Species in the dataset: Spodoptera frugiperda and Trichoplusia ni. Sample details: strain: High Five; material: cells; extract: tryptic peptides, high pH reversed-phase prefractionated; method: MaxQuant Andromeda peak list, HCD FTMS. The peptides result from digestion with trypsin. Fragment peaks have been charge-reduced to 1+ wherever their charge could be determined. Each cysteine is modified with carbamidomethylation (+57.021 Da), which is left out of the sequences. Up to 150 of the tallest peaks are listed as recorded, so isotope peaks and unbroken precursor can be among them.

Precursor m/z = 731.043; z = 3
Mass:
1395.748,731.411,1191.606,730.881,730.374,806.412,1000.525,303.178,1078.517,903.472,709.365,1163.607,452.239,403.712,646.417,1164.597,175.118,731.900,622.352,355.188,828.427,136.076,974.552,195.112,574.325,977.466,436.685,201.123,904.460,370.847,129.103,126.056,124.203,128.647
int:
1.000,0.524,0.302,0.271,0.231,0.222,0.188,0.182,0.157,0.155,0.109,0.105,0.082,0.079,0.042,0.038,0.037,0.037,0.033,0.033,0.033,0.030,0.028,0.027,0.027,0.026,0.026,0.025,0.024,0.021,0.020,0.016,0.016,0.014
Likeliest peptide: YLDNSRLDTLPPPPPPDQR (probable, 90%)
PTMs: none | Calculated mass: 2190.1069 Da | Intensity explained: 42% | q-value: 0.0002 | Source protein: Microtubule-associated protein 1A-like (LOC113508695, A0A7E5X2Y6) | Organism: Trichoplusia ni | Precursor neutral mass: 2190.107 Da
Interpreted peaks:
ion	m/z
imm Y	136.076
y1	175.118
internal PP	195.112
y2	303.178
y6²⁺	355.188
y7²⁺	403.712
y8²⁺	452.239
y6	709.365
y7	806.412
y8	903.472
b8	977.466
y9	1000.525
b9	1078.517
a10	1163.607
b10	1191.606